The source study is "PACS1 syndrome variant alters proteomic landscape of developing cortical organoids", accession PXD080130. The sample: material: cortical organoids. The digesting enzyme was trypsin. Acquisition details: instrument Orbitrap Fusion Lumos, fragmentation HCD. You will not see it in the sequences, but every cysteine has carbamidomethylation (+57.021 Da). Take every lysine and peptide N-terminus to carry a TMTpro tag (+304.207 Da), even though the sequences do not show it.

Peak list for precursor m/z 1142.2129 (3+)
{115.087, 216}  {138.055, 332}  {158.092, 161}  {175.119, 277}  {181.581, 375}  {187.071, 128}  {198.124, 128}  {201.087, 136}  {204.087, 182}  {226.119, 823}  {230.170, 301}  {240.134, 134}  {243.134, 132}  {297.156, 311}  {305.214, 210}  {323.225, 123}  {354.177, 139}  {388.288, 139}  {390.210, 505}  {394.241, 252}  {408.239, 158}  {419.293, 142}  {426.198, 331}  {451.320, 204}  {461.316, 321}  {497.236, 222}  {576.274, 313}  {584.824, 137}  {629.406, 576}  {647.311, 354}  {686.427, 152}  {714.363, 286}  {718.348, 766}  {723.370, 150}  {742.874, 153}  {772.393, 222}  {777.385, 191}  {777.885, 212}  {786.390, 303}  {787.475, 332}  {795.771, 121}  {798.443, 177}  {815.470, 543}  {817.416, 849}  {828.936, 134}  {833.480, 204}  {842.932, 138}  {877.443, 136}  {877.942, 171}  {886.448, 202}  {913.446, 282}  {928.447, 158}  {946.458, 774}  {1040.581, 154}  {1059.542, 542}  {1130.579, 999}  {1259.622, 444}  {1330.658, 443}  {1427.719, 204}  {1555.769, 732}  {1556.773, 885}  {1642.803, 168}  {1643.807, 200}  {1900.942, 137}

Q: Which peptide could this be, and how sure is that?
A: RVS(ph)GEPQQSGDGSLSPQAEAIEVAAGESAGR [very strong]

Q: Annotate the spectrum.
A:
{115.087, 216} [n/a]  {138.055, 332} [n/a]  {158.092, 161} [y1-NH3+]  {175.119, 277} [y1+]  {181.581, 375} [n/a]  {187.071, 128} [internal GE]  {198.124, 128} [internal PQ-CO]  {201.087, 136} [internal AE]  {204.087, 182} [n/a]  {226.119, 823} [internal PQ]  {230.170, 301} [n/a]  {240.134, 134} [n/a]  {243.134, 132} [internal IE]  {297.156, 311} [internal PQA]  {305.214, 210} [whole tag]  {323.225, 123} [n/a]  {354.177, 139} [internal PQQ]  {388.288, 139} [n/a]  {390.210, 505} [y4+]  {394.241, 252} [n/a]  {408.239, 158} [b5-H3PO4++]  {419.293, 142} [n/a]  {426.198, 331} [internal PQAE]  {451.320, 204} [n/a]  {461.316, 321} [b1+]  {497.236, 222} [b6-NH3++]  {576.274, 313} [y6+]  {584.824, 137} [b8-H3PO4++]  {629.406, 576} [b3-H3PO4+]  {647.311, 354} [y7+]  {686.427, 152} [b4-H3PO4+]  {714.363, 286} [b11-H3PO4++]  {718.348, 766} [y8+]  {723.370, 150} [n/a]  {742.874, 153} [b12-H3PO4++]  {772.393, 222} [n/a]  {777.385, 191} [n/a]  {777.885, 212} [n/a]  {786.390, 303} [b13-H3PO4++]  {787.475, 332} [n/a]  {795.771, 121} [n/a]  {798.443, 177} [n/a]  {815.470, 543} [b5-H3PO4+]  {817.416, 849} [y9+]  {828.936, 134} [n/a]  {833.480, 204} [n/a]  {842.932, 138} [b14-H3PO4++]  {877.443, 136} [n/a]  {877.942, 171} [n/a]  {886.448, 202} [b15-H3PO4++]  {913.446, 282} [b5+]  {928.447, 158} [y10-H2O+]  {946.458, 774} [y10+]  {1040.581, 154} [b7-H3PO4+]  {1059.542, 542} [y11+]  {1130.579, 999} [y12+]  {1259.622, 444} [y13+]  {1330.658, 443} [y14+]  {1427.719, 204} [b11-H3PO4+]  {1555.769, 732} [y16+]  {1556.773, 885} [y16+ isotope]  {1642.803, 168} [y17+]  {1643.807, 200} [y17+ isotope]  {1900.942, 137} [n/a]